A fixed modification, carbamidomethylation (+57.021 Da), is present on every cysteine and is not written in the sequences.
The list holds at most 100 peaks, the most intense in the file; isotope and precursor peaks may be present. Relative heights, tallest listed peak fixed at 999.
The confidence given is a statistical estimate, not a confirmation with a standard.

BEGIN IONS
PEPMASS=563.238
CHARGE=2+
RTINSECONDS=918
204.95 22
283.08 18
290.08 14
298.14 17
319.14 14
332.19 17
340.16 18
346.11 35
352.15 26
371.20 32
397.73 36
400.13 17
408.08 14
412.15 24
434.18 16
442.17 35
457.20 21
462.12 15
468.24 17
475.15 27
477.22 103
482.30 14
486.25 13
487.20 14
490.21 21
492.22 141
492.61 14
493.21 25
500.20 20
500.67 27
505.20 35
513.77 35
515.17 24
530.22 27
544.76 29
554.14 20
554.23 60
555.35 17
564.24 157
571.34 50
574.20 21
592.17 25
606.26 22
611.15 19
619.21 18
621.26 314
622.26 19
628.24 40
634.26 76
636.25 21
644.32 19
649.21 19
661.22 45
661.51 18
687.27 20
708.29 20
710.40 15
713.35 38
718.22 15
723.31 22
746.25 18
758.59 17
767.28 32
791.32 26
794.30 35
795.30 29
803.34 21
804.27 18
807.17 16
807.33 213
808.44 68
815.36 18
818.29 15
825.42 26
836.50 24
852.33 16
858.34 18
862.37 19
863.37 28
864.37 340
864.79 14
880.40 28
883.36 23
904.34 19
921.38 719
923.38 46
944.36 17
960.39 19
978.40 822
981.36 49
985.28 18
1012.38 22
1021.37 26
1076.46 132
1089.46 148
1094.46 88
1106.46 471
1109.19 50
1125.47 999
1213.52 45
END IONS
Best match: FGGGWECANK
Est. probability: 99%
Alternatives: nothing close
PTMs: only the fixed ones
Molecular formula: C49H68N14O15S
Theoretical neutral mass: 1124.4709 Da
Explained intensity: 57%
Observed mass: 1124.461 Da
Order taken from the database: A8-K10
What each peak is:
m/z 290.08: int. EC
m/z 319.14: b4
m/z 332.19: y3
m/z 346.11: int. CAN
m/z 487.20: b5-H2O
m/z 492.22: y4
m/z 554.23: parent-H2O++
m/z 621.26: y5
m/z 622.26: y5 isotope
m/z 634.26: b6
m/z 794.30: b7
m/z 795.30: b7 isotope
m/z 807.33: y6
m/z 864.37: y7
m/z 904.34: y8-NH3
m/z 921.38: y8
m/z 960.39: y9-H2O
m/z 978.40: y9
m/z 1125.47: parent

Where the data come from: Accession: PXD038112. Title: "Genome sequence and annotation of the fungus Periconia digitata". The sample derives from Periconia digitata. Proteins were digested with trypsin. Acquisition instrument: timsTOF Pro.